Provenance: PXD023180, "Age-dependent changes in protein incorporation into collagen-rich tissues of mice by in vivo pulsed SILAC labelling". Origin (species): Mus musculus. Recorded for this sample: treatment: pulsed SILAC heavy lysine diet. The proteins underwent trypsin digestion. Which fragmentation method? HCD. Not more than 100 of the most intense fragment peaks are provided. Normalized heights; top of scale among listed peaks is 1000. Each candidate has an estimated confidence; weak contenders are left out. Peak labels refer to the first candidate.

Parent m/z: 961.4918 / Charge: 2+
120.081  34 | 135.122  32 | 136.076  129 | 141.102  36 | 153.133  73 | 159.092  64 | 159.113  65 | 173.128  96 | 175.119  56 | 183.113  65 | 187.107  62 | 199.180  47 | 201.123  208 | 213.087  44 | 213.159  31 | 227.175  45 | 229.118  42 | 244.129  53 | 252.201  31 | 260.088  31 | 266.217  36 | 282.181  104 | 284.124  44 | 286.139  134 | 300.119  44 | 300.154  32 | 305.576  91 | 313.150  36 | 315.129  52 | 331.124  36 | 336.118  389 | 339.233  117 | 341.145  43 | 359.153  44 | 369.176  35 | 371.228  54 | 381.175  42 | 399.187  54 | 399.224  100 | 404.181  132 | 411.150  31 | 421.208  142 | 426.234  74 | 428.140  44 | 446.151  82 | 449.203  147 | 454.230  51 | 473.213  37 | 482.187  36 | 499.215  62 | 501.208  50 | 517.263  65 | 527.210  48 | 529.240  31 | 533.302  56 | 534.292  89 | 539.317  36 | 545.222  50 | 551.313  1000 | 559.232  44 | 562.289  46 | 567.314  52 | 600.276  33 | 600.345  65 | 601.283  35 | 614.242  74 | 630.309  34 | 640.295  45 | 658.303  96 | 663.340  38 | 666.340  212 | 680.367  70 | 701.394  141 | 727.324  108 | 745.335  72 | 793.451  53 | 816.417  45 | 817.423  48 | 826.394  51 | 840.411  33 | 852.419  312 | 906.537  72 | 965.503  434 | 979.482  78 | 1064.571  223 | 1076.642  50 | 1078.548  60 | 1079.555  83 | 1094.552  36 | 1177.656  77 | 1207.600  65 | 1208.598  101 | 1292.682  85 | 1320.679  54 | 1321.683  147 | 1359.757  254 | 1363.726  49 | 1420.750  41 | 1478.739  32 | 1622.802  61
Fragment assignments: 551.313: y5; 965.503: y8; 852.419: y7; 1064.571: y9; 666.340: y6; 201.123: b2; 339.233: y3; 727.324: b8-H2O; 282.181: b3-H2O; 399.224: internal ADLV; 173.128: a2; 1292.682: y11; 1177.656: y10; 426.234: b5-H2O; 153.133: y1; 745.335: b8; 183.113: b2-H2O; 159.113: internal SV-CO; 159.092: imm W; 187.107: internal SV; 1622.802: y15; 533.302: y5-H2O; 399.187: internal PDSV; 244.129: internal SVG; 1363.726: y12; 213.087: internal DP; 359.153: internal VGSD; 300.119: internal PDS; 229.118: internal DL; 331.124: internal GSDA; 630.309: b7; 840.411: b9-H2O; 300.154: internal ADL; 135.122: y1-H2O; 1478.739: y13; 252.201: y2; 213.159: internal LV; 260.088: internal GSD
Sequences that fit:
  ISVGSDADLVIWDPDSVK(+6.02), confident
PTMs: a heavy SILAC label on K18
Molecular formula: C79[13C]6H134N20O30
Calculated mass: 1920.9776 Da
Mass error: -4.4 ppm
Explained intensity: 49%
Backbone bonds with an ion: 14 of 17
Measured neutral mass: 1920.969 Da